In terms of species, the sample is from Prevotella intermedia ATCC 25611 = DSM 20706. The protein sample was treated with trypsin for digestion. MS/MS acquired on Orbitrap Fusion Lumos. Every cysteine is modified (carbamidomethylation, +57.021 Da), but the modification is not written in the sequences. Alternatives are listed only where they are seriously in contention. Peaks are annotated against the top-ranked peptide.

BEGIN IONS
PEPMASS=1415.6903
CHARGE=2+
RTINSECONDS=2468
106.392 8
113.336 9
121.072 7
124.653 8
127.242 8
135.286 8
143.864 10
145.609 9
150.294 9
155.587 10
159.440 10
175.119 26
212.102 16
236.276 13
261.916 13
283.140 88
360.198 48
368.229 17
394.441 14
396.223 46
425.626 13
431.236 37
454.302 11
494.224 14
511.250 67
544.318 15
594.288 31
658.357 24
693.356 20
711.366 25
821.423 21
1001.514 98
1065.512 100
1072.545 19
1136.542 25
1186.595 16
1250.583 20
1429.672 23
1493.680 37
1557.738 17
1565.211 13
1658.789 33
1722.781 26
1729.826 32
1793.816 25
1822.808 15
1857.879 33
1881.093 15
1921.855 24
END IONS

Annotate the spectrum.
1065.512 (y9), 1001.514 (y9-64), 283.140 (internal PNA), 511.250 (internal PNAID), 360.198 (y3), 396.223 (internal PNAI), 431.236 (y4), 1493.680 (y13), 1658.789 (y15-64), 1857.879 (y17-64), 1729.826 (y16-64), 175.119 (y1), 1722.781 (y15), 1136.542 (y10), 1793.816 (y16), 658.357 (y6), 1921.855 (y17), 1429.672 (y13-64), 821.423 (y7), 1250.583 (y11), 1072.545 (y10-64), 1557.738 (y14-64), 1186.595 (y11-64), 544.318 (y5)

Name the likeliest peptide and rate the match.
1. VVPNAIDTVQATQNENAPM[+15.9949]YNLAGQR	near certain